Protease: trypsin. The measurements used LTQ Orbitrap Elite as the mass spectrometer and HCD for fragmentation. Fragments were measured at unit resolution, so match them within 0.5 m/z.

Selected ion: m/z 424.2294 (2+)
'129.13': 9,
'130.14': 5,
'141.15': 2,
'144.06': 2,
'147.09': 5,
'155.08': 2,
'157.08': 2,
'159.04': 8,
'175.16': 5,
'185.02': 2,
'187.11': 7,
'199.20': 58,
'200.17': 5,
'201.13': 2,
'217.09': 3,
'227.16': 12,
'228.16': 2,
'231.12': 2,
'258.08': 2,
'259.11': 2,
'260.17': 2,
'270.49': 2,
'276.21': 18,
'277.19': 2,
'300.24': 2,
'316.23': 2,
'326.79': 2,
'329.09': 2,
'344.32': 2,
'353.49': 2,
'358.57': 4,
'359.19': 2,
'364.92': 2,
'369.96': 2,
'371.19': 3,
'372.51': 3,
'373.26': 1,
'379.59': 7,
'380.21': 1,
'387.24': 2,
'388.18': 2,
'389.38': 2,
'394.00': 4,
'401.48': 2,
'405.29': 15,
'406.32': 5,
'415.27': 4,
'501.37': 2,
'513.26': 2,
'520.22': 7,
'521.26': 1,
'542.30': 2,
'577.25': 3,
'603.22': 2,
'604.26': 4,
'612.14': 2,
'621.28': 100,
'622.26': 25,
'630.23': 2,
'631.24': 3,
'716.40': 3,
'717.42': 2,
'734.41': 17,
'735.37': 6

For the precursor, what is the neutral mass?
846.444 Da, where the mass equals 2 times (m/z − 1.00728).

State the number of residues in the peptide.
Length: 7 residues.

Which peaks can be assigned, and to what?
- 175.16: y1 +R
- 276.21: y2 +T
- 405.29: y3 +E
- 520.22: y4 +D
- 621.28: y5 +T
- 734.41: y6 +I
- 227.16: b2 +II
- 603.22: y5-H2O
- 604.26: y5-NH3
- 716.40: y6-H2O
- 199.20: a2
- 300.24: a3
- 406.32: y3 isotope
- 521.26: y4 isotope
- 622.26: y5 isotope
- 735.37: y6 isotope

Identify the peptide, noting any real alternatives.
IITDETR
Reliability: 99%

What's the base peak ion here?
The ion at m/z 621.28 is y5, corresponding to the last 5 residues (TDETR), charge 1+.